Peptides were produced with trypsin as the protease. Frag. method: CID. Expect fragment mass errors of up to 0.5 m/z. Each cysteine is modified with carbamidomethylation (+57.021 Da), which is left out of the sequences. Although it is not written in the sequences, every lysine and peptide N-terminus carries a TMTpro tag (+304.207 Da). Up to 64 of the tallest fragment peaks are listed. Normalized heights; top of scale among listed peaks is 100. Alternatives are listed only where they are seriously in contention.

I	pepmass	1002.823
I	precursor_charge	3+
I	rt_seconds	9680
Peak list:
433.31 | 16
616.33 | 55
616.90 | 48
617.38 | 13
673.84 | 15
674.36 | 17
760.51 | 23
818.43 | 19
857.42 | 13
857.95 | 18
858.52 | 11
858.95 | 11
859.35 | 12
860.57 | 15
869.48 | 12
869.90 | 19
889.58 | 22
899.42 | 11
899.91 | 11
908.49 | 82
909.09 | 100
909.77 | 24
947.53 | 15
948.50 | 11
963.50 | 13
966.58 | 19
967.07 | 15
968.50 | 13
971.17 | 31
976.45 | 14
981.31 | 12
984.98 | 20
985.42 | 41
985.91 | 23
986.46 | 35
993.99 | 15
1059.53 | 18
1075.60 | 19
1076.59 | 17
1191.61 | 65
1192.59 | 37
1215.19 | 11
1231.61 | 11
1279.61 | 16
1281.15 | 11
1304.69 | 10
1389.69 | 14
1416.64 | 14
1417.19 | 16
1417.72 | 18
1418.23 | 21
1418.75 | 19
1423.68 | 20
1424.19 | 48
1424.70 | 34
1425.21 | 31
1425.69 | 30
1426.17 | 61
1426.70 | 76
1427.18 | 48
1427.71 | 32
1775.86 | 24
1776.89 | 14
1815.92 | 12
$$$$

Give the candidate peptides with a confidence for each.
#1 QQQEEEDLNLEDRGEETVLGGGTR, confident, 99%

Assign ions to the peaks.
760.51,y8
889.58,y9
1075.60,y11
1231.61,y12
616.33,y12^2
673.84,y13^2
1815.92,y17
908.49,y17^2
433.31,b1
818.43,b4
947.53,b5
1191.61,b7
1304.69,b8
1418.75,b9
1775.86,b12
1416.64,b23^2
1059.53,b15^2 or b6-NH3
948.50,b5 M+1
1192.59,b7 M+1
1776.89,b12 M+1

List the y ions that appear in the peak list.
y8, y9, y11, y12, y13 and y17.

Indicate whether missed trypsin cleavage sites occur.
The enzyme failed to cut after R13, giving a count of 1.